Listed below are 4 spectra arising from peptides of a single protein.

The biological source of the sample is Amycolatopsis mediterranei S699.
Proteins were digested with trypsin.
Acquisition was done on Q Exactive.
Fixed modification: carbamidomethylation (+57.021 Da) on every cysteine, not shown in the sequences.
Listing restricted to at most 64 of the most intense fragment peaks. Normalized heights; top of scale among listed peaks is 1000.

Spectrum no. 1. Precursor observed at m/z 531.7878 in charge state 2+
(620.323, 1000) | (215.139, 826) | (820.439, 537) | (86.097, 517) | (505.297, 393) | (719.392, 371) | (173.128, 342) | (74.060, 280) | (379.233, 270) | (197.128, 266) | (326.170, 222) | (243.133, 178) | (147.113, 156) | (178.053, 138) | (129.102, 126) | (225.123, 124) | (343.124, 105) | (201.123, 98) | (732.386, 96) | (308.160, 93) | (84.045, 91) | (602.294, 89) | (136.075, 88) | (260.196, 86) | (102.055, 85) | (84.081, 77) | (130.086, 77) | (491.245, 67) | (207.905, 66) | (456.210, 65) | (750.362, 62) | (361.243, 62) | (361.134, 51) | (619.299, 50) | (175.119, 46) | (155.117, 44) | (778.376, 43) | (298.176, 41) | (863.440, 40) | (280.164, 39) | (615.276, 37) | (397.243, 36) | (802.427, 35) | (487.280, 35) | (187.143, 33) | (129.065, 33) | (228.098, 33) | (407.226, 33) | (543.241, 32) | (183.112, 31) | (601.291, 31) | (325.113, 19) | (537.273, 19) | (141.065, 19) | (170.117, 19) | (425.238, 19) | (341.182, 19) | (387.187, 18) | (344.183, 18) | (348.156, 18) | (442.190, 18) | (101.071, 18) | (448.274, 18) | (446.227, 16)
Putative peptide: ELTVDGSTIK
Match confidence: high, 99%
Fragment annotation: y1 147.113, y2 260.196, y3 361.243, y4 448.274, y5 505.297, y6 620.323, y7 719.392, y8 820.439, b2 243.133, b3 344.183, y1-H2O 129.102, y1-NH3 130.086, y8-H2O 802.427, b2-H2O 225.123, b3-H2O 326.170, b4-H2O 425.238, a1 102.055, a2 215.139, internal TV-CO 173.128, internal TV-H2O 183.112, internal TV 201.123, internal DGST 361.134, immonium T 74.060, immonium E-H2O 84.045, immonium K-NH3 84.081, immonium L/I 86.097
Probably mixed in: IKESEYLLQSQEK/3 at m/z 532.28, with y4 491.245, y5 619.299, y6 732.386, b6 750.362

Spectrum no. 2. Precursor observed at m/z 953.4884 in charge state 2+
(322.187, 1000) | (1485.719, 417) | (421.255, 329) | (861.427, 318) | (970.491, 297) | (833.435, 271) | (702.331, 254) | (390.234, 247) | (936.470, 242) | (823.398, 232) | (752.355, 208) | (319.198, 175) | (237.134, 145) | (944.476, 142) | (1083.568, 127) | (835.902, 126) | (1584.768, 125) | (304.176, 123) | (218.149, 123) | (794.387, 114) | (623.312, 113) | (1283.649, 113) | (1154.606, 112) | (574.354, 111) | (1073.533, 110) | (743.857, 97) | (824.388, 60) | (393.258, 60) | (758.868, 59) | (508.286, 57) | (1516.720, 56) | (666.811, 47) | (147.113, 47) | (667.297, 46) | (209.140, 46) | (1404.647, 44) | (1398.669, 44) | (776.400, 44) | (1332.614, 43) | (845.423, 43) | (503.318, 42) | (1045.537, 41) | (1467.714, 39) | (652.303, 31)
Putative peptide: AIHVSDEALHGSDAIATAK
Match confidence: high, 99%
Fragment annotation: y1 147.113, y2 218.149, y3 319.198, y4 390.234, y5 503.318, y6 574.354, y8 776.400, y9 833.435, y10 970.491, y11 1083.568, y12 1154.606, y13 1283.649, y14 1398.669, y15 1485.719, y16 1584.768, y17^2+ 861.427, b3 322.187, b4 421.255, b5 508.286, b6 623.312, b7 752.355, b8 823.398, b9 936.470, b10 1073.533, b13 1332.614, b13^2+ 666.811, b14^2+ 702.331, b15 1516.720, b15^2+ 758.868, b16^2+ 794.387, y15-H2O 1467.714, b3-H2O 304.176, b17-H2O^2+ 835.902, a4 393.258, a10 1045.537, parent-H2O^2+ 944.476, internal HV-CO 209.140, internal HV 237.134

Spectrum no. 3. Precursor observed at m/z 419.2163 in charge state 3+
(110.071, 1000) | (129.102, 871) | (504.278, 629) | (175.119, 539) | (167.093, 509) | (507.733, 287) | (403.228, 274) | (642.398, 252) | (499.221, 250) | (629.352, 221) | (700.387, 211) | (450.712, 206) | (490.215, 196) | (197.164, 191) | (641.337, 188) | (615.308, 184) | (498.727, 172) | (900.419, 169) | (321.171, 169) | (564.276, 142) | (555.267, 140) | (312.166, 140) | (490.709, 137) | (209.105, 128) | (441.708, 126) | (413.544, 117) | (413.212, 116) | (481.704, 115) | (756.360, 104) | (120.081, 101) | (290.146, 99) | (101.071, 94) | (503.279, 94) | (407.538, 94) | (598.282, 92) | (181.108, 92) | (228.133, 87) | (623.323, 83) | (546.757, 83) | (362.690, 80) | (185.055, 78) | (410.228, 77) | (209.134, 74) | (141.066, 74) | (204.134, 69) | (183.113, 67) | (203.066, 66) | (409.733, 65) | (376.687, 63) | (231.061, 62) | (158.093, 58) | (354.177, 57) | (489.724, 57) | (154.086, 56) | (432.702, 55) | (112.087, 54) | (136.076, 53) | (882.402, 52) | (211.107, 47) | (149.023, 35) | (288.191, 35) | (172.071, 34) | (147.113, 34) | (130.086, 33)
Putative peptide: KLNGSDHTLDR
Match confidence: high, 99%
Fragment annotation: y1 175.119, y2 290.146, y3 403.228, y4 504.278, y5 641.337, y5^2+ 321.171, y6 756.360, y8 900.419, y8^2+ 450.712, y9^2+ 507.733, y10^2+ 564.276, b6 615.308, b7^2+ 376.687, y1-NH3 158.093, y5-H2O 623.323, y5-H2O^2+ 312.166, y8-H2O 882.402, y8-H2O^2+ 441.708, y9-H2O^2+ 498.727, y9-NH3^2+ 499.221, y10-H2O^2+ 555.267, b6-NH3 598.282, parent-H2O^3+ 413.212, parent-NH3^3+ 413.544, internal NG 172.071, internal SD-H2O 185.055, internal SD 203.066, internal LN 228.133, immonium H 110.071, immonium R-NH3 112.087

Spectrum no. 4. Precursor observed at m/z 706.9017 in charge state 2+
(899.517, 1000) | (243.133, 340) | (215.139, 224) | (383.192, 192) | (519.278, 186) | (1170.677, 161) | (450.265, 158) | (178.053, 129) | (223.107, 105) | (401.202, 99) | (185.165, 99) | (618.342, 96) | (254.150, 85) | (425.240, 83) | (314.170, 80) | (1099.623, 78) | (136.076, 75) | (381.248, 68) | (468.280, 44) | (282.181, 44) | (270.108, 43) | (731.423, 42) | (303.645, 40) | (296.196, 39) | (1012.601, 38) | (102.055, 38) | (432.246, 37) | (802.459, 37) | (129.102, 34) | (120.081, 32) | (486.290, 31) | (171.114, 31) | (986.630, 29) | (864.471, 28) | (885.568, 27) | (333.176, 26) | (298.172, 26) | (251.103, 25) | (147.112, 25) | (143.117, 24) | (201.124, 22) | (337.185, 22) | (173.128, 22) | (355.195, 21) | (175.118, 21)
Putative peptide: LEASLPAIVSVGEK
Match confidence: high, 99%
Fragment annotation: y1 147.112, y3 333.176, y4 432.246, y5 519.278, y6 618.342, y7 731.423, y8 802.459, y9 899.517, y9^2+ 450.265, y10 1012.601, y11 1099.623, y12 1170.677, b2 243.133, b3 314.170, b4 401.202, y1-H2O 129.102, b4-H2O 383.192, a2 215.139, internal SL-CO 173.128, internal SL 201.124, internal LPA 282.181, internal PAIV 381.248, internal PAIVS 468.280, immonium E 102.055

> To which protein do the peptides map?
Electron transfer flavoprotein subunit beta (RAM_08400, A0A9R0U750).

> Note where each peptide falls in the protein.
KLNGSDHTLDR (19-29), AIHVSDEALHGSDAIATAK (83-101), ELTVDGSTIK (148-157), LEASLPAIVSVGEK (169-182).

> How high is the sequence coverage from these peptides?
Sequence coverage is 21% (54 of 261 residues).